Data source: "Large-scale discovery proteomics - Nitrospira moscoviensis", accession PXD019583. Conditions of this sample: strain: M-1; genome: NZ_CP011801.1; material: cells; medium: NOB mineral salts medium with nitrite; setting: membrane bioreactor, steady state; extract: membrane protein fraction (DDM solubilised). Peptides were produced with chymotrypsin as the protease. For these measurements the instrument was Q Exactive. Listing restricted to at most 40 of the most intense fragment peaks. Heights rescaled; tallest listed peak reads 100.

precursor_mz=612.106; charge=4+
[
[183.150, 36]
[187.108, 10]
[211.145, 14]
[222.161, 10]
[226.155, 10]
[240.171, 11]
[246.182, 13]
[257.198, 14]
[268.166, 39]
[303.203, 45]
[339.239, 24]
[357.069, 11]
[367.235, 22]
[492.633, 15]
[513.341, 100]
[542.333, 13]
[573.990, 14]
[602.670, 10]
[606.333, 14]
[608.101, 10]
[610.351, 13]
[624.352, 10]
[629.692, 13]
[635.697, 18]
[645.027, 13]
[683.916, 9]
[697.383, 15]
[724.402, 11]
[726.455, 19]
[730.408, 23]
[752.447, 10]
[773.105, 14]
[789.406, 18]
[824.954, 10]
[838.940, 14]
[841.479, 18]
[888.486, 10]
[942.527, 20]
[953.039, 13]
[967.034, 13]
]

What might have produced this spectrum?
1) KKVADKQIRIEGHTDNVPIGVK (0.99)

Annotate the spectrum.
ion	m/z
PI-CO internal	183.150
PI internal	211.145
b2-NH3	240.171
y2	246.182
b2	257.198
PIG internal	268.166
y3	303.203
b3-NH3	339.239
VPIG internal	367.235
y5	513.341
b5	542.333
b15+++	573.990
b17+++	645.027
b12++	683.916
y19+++	697.383
y7	726.455
y20+++	730.408
b13++	752.447
y21+++	773.105
y8	841.479
y16++	888.486
y9	942.527
b17++	967.034

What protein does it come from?
OmpA-like domain-containing protein (NITMOv2_2507, A0A0K2GD97), residues 415 to 436.